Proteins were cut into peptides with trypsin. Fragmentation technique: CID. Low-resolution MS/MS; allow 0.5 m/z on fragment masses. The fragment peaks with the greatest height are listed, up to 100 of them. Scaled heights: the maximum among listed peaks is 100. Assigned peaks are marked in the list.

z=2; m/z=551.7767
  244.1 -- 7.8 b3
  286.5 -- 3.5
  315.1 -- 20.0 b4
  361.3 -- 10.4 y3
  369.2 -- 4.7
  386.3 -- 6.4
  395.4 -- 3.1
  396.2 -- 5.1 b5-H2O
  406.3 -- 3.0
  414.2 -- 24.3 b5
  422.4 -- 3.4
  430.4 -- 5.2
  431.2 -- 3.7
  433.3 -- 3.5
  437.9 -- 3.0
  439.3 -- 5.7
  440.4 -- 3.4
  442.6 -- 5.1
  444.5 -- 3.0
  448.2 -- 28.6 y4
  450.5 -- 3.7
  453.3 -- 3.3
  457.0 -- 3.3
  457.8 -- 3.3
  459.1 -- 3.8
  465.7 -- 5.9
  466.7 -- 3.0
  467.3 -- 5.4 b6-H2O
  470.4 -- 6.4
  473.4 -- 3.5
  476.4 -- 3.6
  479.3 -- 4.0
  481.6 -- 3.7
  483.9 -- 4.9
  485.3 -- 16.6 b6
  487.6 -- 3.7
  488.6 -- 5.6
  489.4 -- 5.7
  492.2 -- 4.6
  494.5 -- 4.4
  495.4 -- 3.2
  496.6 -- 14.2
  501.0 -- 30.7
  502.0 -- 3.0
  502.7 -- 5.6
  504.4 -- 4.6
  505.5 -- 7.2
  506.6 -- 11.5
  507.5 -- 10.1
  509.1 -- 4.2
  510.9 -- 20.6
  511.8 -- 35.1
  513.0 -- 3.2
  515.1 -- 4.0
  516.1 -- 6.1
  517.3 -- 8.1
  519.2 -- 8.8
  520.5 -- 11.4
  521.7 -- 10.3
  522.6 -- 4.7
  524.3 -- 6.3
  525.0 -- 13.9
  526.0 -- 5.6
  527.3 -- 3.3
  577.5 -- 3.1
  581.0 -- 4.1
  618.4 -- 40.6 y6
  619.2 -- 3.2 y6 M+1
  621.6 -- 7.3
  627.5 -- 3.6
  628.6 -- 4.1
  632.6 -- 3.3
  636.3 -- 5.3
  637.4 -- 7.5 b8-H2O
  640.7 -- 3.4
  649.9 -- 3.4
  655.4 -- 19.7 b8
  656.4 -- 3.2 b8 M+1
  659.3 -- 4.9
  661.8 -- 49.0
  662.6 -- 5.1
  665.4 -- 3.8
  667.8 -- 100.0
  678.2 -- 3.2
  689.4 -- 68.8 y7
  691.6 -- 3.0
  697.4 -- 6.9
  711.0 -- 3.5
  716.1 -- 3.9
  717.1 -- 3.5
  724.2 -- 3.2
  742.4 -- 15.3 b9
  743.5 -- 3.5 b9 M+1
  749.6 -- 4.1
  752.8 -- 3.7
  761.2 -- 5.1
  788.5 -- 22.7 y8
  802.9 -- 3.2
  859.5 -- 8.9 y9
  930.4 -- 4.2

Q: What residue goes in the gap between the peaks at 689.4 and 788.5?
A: Observed difference: 99.1. Matching residue: valine (V). Residue mass: 99.1.

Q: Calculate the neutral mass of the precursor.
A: 1101.539 Da, from (m/z − 1.00728) × 2.

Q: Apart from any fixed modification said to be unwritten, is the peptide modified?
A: No modification to report.

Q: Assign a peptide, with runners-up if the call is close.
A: DGAAVAAVSADR
Posterior probability: 99%
Could also be: none

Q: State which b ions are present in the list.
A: b3, b4, b5, b6, b8 and b9.